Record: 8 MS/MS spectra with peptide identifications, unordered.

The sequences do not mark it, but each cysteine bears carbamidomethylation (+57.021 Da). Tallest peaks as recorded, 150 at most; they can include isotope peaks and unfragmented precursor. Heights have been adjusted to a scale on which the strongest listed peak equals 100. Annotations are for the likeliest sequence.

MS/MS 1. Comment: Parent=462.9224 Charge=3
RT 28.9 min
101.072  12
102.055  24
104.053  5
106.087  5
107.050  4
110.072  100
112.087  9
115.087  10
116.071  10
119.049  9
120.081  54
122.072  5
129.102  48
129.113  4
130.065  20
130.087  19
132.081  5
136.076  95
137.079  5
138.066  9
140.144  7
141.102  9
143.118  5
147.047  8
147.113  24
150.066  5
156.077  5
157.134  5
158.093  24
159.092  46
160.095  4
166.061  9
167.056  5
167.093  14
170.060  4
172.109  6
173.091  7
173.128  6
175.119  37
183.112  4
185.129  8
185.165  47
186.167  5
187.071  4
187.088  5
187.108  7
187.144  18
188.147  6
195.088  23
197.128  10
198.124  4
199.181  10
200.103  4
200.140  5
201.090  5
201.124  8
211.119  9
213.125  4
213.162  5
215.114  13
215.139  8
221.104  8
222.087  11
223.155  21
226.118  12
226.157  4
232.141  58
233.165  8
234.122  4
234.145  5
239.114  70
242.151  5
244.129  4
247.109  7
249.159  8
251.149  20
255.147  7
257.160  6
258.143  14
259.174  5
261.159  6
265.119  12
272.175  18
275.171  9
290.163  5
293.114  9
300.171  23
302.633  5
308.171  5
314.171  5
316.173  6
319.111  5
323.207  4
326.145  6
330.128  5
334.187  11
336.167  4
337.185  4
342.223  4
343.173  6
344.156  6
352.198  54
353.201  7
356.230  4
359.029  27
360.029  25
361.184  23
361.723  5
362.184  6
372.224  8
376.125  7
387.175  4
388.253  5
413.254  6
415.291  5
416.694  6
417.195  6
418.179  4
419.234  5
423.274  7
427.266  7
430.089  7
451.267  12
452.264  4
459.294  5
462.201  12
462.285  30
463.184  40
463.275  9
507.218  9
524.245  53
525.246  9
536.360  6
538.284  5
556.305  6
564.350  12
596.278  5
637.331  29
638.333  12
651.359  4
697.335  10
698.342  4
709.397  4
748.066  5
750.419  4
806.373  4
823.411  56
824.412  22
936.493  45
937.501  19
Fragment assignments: 102.055 (immonium E), 110.072 (immonium H), 112.087 (immonium R-NH3), 129.113 (immonium R), 136.076 (immonium Y), 137.079 (immonium Y iso1), 158.093 (y1-NH3), 159.092 (immonium W), 160.095 (immonium W iso1), 175.119 (y1), 185.165 (a2), 186.167 (a2 iso1), 187.071 (int. EG), 187.144 (int. IT-CO), 197.128 (int. IT-H2O), 211.119 (int. TH-CO), 213.162 (b2), 215.114 (y2-NH3), 215.139 (int. IT), 221.104 (int. TH-H2O), 223.155 (int. HL-CO), 232.141 (y2), 239.114 (int. TH), 251.149 (int. HL), 265.119 (int. YE-CO), 272.175 (int. LW-CO), 293.114 (int. YE), 300.171 (int. LW), 334.187 (int. ITH-H2O), 343.173 (y3-H2O), 344.156 (y3-NH3), 352.198 (int. ITH), 353.201 (int. ITH iso1), 361.184 (y3), 362.184 (y3 iso1), 413.254 (int. LWI), 423.274 (a4), 451.267 (b4), 507.218 (y4-NH3), 524.245 (y4), 525.246 (y4 iso1), 536.360 (a5), 564.350 (b5), 637.331 (y5), 638.333 (y5 iso1), 823.411 (y6), 824.412 (y6 iso1), 936.493 (y7), 937.501 (y7 iso1)
Ranking: {"VITHLWIYEGR": "confident"}
Explained intensity: 56%
Backbone bonds with an ion: 8 of 10
Protein's organism: Plasmodium falciparum

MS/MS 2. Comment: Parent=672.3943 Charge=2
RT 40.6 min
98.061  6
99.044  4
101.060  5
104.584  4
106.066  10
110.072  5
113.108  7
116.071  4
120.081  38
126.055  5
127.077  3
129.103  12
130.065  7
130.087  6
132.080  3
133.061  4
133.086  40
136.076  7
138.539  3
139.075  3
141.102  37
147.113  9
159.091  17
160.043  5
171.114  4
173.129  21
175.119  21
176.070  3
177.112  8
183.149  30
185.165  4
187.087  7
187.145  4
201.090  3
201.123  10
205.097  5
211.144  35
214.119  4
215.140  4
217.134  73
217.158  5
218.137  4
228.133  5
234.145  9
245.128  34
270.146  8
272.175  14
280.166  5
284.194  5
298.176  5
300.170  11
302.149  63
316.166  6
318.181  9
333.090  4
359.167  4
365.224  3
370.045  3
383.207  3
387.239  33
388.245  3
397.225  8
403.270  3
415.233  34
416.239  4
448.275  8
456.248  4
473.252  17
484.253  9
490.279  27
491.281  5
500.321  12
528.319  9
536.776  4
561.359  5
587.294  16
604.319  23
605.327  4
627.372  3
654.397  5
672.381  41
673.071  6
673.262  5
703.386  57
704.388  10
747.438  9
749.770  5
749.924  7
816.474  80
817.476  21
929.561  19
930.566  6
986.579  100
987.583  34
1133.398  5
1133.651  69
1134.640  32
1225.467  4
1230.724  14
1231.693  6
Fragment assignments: 120.081 (immonium F), 171.114 (int. GI), 175.119 (y1), 183.149 (a2), 205.097 (int. FG), 211.144 (b2), 214.119 (int. VN), 217.134 (int. PF-CO), 218.137 (int. PF-CO iso1), 245.128 (int. PF), 302.149 (int. PFG), 316.166 (int. PFA), 318.181 (int. FGI), 387.239 (a4), 388.245 (a4 iso1), 397.225 (b4-H2O), 415.233 (b4), 416.239 (b4 iso1), 473.252 (y4-NH3), 490.279 (y4), 491.281 (y4 iso1), 500.321 (a5), 528.319 (b5), 587.294 (y5-NH3), 604.319 (y5), 605.327 (y5 iso1), 703.386 (y6), 704.388 (y6 iso1), 816.474 (y7), 817.476 (y7 iso1), 929.561 (y8), 930.566 (y8 iso1), 986.579 (y9), 987.583 (y9 iso1), 1133.651 (y10)
Ranking: {"IPFGIIVNPFAR": "confident"}
Explained intensity: 64%
Backbone bonds with an ion: 8 of 11
Protein's organism: Plasmodium falciparum

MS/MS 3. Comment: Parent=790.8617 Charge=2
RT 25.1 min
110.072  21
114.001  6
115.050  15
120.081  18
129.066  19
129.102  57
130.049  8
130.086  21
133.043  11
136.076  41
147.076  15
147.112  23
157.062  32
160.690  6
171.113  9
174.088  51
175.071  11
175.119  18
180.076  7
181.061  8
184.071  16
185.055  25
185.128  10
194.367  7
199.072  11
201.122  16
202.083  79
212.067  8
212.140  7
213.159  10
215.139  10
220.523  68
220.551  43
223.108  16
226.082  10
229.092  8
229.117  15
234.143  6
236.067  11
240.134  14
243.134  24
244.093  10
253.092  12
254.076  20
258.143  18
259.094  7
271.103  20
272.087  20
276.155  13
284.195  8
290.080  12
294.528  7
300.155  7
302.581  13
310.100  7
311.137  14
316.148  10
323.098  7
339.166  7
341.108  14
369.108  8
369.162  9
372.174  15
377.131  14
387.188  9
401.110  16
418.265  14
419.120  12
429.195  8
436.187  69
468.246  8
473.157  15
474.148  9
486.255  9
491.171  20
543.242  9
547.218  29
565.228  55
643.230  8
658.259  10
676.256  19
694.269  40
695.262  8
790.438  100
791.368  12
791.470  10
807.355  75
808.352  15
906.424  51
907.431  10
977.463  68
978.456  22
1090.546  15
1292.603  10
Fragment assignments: 129.102 (y1-H2O), 130.086 (y1-NH3), 133.043 (immonium C(cam)), 147.076 (int. SS-CO), 147.112 (y1), 157.062 (int. SS-H2O), 171.113 (int. AV), 174.088 (a2), 175.071 (int. SS), 184.071 (b2-H2O), 185.055 (b2-NH3), 185.128 (int. IA), 201.122 (int. DI-CO), 202.083 (b2), 213.159 (int. VL), 215.139 (int. LE-CO), 229.117 (int. DI), 243.134 (int. LE), 258.143 (y2-H2O), 259.094 (int. EE), 271.103 (b3-H2O), 272.087 (b3-NH3), 276.155 (y2), 284.195 (int. IAV), 290.080 (int. EC), 300.155 (int. DIA), 316.148 (int. SDI), 372.174 (int. LEE), 377.131 (int. SSSD), 387.188 (int. SDIA), 401.110 (int. EEC-H2O), 419.120 (int. EEC), 436.187 (y3), 473.157 (b5-H2O), 474.148 (b5-NH3), 491.171 (b5), 547.218 (y4-H2O), 565.228 (y4), 658.259 (b7-NH3), 676.256 (y5-H2O), 694.269 (y5), 807.355 (y6), 808.352 (y6 iso1), 906.424 (y7), 907.431 (y7 iso1), 977.463 (y8), 1090.546 (y9), 1292.603 (y11)
Ranking: {"NSSSDIAVLEECEK": "confident"}
Explained intensity: 61%
Backbone bonds with an ion: 11 of 13
Protein's organism: Plasmodium falciparum

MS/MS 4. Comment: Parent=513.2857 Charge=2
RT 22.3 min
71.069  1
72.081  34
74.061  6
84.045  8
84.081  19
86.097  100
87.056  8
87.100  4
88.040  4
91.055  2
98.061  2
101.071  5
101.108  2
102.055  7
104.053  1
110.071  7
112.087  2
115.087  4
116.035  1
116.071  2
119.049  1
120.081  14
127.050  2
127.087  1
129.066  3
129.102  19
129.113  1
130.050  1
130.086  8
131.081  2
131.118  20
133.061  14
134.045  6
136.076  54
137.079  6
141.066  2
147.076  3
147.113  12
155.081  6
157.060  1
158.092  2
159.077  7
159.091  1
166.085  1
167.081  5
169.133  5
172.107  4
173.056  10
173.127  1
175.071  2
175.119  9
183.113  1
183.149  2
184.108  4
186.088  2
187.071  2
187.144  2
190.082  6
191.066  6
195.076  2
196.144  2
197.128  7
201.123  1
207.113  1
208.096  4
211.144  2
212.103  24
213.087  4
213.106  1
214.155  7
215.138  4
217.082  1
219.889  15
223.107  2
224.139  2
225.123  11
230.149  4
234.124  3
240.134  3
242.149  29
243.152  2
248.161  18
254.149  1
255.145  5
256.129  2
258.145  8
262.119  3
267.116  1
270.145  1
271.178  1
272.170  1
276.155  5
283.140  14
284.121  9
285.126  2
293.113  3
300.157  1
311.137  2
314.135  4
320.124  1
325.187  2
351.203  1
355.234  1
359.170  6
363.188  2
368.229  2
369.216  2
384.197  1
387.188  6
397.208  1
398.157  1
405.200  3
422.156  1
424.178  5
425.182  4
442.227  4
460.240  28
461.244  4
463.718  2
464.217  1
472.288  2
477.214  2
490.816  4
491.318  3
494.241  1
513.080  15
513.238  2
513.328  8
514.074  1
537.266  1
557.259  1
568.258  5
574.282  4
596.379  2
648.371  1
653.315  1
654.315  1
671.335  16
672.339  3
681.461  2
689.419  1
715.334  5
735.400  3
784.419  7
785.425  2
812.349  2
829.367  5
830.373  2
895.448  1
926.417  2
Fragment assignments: 74.061 (immonium T), 84.045 (immonium Q-NH3), 84.081 (immonium K-NH3), 86.097 (immonium L/I), 87.056 (immonium N), 87.100 (immonium L/I iso1), 88.040 (immonium D), 101.071 (immonium Q), 101.108 (immonium K), 129.102 (y1-H2O), 130.086 (y1-NH3), 147.113 (y1), 214.155 (a2), 224.139 (b2-H2O), 225.123 (b2-NH3), 230.149 (y2-H2O), 242.149 (b2), 243.152 (b2 iso1), 248.161 (y2), 314.135 (int. PDT), 325.187 (int. LPN), 355.234 (b3), 363.188 (y3), 384.197 (y7-NH3^2+), 442.227 (y4-H2O), 460.240 (y4), 461.244 (y4 iso1), 557.259 (y5-NH3), 574.282 (y5), 671.335 (y6), 672.339 (y6 iso1), 784.419 (y7), 785.425 (y7 iso1), 895.448 (y8-NH3)
Ranking: {"IQLPNPDTK": "confident"}
Explained intensity: 40%
Backbone bonds with an ion: 7 of 8
Protein's organism: Plasmodium falciparum

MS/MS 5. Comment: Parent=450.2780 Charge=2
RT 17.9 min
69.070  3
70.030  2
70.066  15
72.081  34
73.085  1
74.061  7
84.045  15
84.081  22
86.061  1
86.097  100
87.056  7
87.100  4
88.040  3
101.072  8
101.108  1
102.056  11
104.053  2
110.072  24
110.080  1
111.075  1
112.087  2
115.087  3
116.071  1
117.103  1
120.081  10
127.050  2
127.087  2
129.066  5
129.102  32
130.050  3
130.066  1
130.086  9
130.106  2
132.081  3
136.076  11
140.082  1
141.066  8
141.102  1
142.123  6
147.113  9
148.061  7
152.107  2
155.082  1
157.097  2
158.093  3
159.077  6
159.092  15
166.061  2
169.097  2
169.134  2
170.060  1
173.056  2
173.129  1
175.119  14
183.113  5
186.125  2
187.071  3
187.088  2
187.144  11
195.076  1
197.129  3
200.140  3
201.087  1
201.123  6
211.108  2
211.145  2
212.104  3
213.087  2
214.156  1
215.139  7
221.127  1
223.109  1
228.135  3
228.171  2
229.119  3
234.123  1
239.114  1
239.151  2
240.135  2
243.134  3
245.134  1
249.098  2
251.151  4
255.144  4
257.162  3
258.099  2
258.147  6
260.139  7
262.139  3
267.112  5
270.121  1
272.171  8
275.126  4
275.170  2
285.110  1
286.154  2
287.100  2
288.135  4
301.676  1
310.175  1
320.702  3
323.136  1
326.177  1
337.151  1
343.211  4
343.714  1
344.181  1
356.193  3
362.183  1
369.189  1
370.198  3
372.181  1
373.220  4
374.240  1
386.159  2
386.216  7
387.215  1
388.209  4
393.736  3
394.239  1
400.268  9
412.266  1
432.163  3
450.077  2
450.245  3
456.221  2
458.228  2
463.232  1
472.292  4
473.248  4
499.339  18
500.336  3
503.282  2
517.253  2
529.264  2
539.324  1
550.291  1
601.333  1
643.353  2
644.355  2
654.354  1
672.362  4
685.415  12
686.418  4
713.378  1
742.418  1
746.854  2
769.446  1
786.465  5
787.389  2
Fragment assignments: 70.066 (immonium P), 72.081 (immonium V), 73.085 (immonium V iso1), 74.061 (immonium T), 84.081 (immonium K-NH3), 86.097 (immonium L/I), 87.100 (immonium L/I iso1), 101.108 (immonium K), 112.087 (immonium R-NH3), 158.093 (y1-NH3), 159.092 (immonium W), 175.119 (y1), 187.144 (a2), 197.129 (b2-H2O), 215.139 (b2), 228.171 (int. VK), 255.144 (y2-NH3), 260.139 (int. TW-CO), 272.171 (y2), 286.154 (int. WV), 288.135 (int. TW), 343.211 (y5^2+), 343.714 (y5^2+ iso1), 373.220 (a3), 393.736 (y6^2+), 394.239 (y6^2+ iso1), 400.268 (y3), 499.339 (y4), 685.415 (y5), 686.418 (y5 iso1), 786.465 (y6)
Ranking: {"ITWVKPR": "confident"}
Explained intensity: 46%
Backbone bonds with an ion: 6 of 6
Protein's organism: Plasmodium falciparum

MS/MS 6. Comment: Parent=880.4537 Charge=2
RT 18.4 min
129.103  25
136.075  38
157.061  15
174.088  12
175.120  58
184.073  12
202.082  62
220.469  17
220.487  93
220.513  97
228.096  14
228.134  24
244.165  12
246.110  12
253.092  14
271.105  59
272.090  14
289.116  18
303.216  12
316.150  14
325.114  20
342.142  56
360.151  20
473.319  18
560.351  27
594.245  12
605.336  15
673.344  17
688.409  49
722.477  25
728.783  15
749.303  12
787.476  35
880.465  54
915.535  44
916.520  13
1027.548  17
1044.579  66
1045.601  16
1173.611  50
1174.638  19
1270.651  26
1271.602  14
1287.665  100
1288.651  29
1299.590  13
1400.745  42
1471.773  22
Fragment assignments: 174.088 (a2), 175.120 (y1), 184.073 (b2-H2O), 202.082 (b2), 228.096 (int. SSA-H2O), 228.134 (int. LN), 246.110 (int. SSA), 271.105 (b3-H2O), 272.090 (b3-NH3), 289.116 (b3), 303.216 (y2), 342.142 (b4-H2O), 360.151 (b4), 473.319 (y4), 560.351 (y5), 688.409 (y6), 787.476 (y7), 915.535 (y8), 1027.548 (y9-NH3), 1044.579 (y9), 1173.611 (y10), 1287.665 (y11), 1400.745 (y12), 1471.773 (y13)
Ranking: {"NSSALNEEQVQSGIKR": "confident"}
Explained intensity: 57%
Backbone bonds with an ion: 13 of 15
Protein's organism: Plasmodium falciparum

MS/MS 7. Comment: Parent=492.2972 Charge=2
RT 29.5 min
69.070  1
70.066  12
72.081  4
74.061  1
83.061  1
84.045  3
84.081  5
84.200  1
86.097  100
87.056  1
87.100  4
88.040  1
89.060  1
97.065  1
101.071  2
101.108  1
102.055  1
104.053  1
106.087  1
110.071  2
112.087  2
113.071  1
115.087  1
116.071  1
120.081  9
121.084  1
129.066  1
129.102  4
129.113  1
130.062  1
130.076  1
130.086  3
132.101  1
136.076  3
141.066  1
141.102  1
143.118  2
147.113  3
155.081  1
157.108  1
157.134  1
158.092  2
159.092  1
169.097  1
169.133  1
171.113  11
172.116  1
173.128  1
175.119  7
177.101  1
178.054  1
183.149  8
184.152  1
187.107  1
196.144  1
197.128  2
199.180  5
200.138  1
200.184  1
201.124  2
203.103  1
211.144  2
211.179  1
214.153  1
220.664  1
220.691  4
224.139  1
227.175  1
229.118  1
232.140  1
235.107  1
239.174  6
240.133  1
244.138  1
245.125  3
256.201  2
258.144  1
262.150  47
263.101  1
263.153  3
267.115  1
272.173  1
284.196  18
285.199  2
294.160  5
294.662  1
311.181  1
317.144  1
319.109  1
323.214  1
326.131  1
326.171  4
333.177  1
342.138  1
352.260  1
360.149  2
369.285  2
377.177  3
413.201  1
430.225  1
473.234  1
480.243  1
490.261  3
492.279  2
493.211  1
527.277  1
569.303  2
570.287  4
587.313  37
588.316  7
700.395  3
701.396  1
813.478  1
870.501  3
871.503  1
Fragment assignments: 70.066 (immonium P), 86.097 (immonium L/I), 87.100 (immonium L/I iso1), 88.040 (immonium D), 112.087 (immonium R-NH3), 129.113 (immonium R), 143.118 (a2), 157.108 (y1-H2O), 158.092 (y1-NH3), 171.113 (b2), 172.116 (b2 iso1), 175.119 (y1), 183.149 (int. IP-CO), 184.152 (int. IP-CO iso1), 199.180 (int. LI-CO), 200.184 (int. LI-CO iso1), 201.124 (int. ID-CO), 211.144 (int. IP), 227.175 (int. LI), 229.118 (int. ID), 244.138 (y2-H2O), 245.125 (y2-NH3), 256.201 (a3), 262.150 (y2), 263.153 (y2 iso1), 284.196 (b3), 285.199 (b3 iso1), 294.160 (y5^2+), 294.662 (y5^2+ iso1), 326.171 (int. PID), 360.149 (y3-NH3), 377.177 (y3), 413.201 (int. PIDS), 473.234 (y4-NH3), 490.261 (y4), 569.303 (y5-H2O), 570.287 (y5-NH3), 587.313 (y5), 588.316 (y5 iso1), 700.395 (y6), 701.396 (y6 iso1), 813.478 (y7), 870.501 (y8), 871.503 (y8 iso1)
Ranking: {"LGLIPIDSR": "confident"}
Explained intensity: 78%
Backbone bonds with an ion: 8 of 8
Protein's organism: Plasmodium falciparum

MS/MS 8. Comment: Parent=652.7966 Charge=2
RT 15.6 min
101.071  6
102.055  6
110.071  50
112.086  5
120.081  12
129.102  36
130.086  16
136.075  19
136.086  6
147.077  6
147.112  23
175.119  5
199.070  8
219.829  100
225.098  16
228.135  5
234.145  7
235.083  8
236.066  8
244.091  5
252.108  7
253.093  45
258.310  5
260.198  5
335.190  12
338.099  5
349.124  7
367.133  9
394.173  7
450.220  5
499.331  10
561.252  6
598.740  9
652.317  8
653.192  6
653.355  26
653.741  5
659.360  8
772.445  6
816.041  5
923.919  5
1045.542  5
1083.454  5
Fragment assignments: 101.071 (immonium Q), 110.071 (immonium H), 120.081 (immonium F), 129.102 (y1-H2O), 130.086 (y1-NH3), 147.112 (y1), 225.098 (a2), 228.135 (int. VQ), 234.145 (y2), 235.083 (b2-H2O), 244.091 (int. QD), 252.108 (int. HN), 253.093 (b2), 335.190 (y3), 349.124 (b3-H2O), 367.133 (b3), 450.220 (y4), 561.252 (y5-NH3)
Ranking: {"DHNFNVQDTSK": "confident"}
Explained intensity: 49%
Backbone bonds with an ion: 6 of 10
Protein's organism: Plasmodium falciparum

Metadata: The analysed material came from Plasmodium falciparum 3D7. Experimental condition: genotype: episomal PfRbx1-myc expression; treatment: Myc-Trap immunoprecipitation; extract: anti-Myc immunoprecipitate eluate. Cleavage enzyme: trypsin. Peptides were fragmented with HCD and the spectra were recorded on Q Exactive HF.